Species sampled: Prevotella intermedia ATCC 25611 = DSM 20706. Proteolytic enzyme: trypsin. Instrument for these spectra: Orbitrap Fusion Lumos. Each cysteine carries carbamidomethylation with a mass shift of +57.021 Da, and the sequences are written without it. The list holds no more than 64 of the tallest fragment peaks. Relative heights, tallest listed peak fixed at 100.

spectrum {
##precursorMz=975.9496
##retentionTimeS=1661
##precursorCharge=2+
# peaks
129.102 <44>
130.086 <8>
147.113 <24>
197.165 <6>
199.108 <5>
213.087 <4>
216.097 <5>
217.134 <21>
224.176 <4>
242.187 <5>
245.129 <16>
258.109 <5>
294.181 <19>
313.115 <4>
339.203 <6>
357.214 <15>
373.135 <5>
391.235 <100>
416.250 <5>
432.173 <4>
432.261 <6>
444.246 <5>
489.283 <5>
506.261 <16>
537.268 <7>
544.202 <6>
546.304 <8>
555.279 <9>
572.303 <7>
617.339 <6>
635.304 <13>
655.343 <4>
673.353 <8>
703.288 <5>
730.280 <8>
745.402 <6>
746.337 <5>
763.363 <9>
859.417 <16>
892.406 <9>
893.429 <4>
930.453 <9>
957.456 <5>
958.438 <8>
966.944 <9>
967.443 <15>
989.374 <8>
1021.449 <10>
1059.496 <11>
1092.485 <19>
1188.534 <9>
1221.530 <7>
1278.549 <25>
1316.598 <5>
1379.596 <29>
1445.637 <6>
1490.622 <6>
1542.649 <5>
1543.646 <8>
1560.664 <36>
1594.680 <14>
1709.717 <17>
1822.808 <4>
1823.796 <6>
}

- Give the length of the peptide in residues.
  17 residues long.

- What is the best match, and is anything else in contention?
  KLDSQTGEAEEQEDPFK
Confidence: 99%
Alternative assignments: nothing close

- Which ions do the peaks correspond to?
  129.102 = y1-H2O | 130.086 = y1-NH3 | 147.113 = y1 | 213.087 = int(DP) | 216.097 = int(SQ) | 217.134 = int(PF-CO) | 224.176 = b2-H2O | 242.187 = b2 | 245.129 = int(PF) | 258.109 = int(EQ) | 294.181 = y2 | 339.203 = b3-H2O | 357.214 = b3 | 373.135 = int(QED) | 391.235 = y3 | 416.250 = a4 | 432.173 = int(DSQT) | 444.246 = b4 | 506.261 = y4 | 555.279 = b5-NH3 | 572.303 = b5 | 635.304 = y5 | 655.343 = b6-H2O | 673.353 = b6 | 746.337 = y6-NH3 | 763.363 = y6 | 859.417 = b8 | 892.406 = y7 | 930.453 = b9 | 966.944 = prec-H2O++ | 967.443 = prec-NH3++ | 1021.449 = y8 | 1059.496 = b10 | 1092.485 = y9 | 1188.534 = b11 | 1221.530 = y10 | 1278.549 = y11 | 1316.598 = b12 | 1379.596 = y12 | 1445.637 = b13 | 1490.622 = y13-NH3 | 1542.649 = b14-H2O | 1543.646 = b14-NH3 | 1560.664 = b14 | 1594.680 = y14 | 1709.717 = y15 | 1822.808 = y16 | 1823.796 = y16 isotope

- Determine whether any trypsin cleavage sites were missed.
  1 altogether: after K1.

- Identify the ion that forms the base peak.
  The identity of the m/z 391.235 peak is y3: the last 3 residues (PFK), charge 1+.

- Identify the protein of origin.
  Lysosomal dipeptide transporter MFSD1 (CTI16_02935, A0A0H5BKP8), residues 240 to 256 (shared; other genes: 2).

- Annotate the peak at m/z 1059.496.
  The ion at m/z 1059.496 is b10, corresponding to the first 10 residues (KLDSQTGEAE), charge 1+.